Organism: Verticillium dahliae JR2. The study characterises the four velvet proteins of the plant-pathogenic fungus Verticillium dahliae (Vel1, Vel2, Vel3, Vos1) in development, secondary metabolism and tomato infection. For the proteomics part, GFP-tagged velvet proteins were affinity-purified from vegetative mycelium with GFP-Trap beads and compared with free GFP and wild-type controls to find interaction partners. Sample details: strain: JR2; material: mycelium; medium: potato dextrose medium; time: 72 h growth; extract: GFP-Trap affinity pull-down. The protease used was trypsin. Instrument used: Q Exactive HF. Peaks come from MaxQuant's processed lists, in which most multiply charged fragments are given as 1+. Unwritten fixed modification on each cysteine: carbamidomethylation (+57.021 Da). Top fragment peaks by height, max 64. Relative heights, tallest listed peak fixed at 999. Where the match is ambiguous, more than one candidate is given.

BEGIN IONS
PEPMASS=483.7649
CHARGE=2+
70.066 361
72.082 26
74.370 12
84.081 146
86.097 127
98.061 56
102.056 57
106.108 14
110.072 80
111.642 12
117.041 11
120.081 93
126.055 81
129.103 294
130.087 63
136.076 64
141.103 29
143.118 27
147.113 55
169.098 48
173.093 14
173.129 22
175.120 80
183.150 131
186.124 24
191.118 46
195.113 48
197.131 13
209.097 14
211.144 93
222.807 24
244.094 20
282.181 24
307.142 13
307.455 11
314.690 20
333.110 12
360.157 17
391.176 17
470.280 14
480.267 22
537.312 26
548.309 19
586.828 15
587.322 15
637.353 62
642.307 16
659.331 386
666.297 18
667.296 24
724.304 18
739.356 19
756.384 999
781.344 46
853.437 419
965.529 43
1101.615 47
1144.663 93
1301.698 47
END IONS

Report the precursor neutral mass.
It is 965.515 Da, since (m/z − 1.00728) × 2 gives that value.

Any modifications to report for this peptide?
None to report.

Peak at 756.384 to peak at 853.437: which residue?
A difference of 97.053 is observed; it matches proline (P), residue mass 97.053.

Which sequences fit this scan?
1) IPPPQCVR - good, 85%

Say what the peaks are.
immonium P at 70.066, immonium V at 72.082, immonium L/I at 86.097, y1 at 175.120, a2 at 183.150, internal PP at 195.113, b2 at 211.144, y5-NH3 at 642.307, y5 at 659.331, y6-NH3 at 739.356, y6 at 756.384, y7 at 853.437

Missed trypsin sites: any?
Count: 0.

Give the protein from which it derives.
Translation initiation factor IF2/IF5 domain-containing protein (BJF96_g7250, A0AA44WDA5), residues 192 to 199; number of other genes with the same peptide: 1.

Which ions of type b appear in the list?
b2.

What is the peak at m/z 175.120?
At m/z 175.120: y1, corresponding to the last residue (R), charge 1+.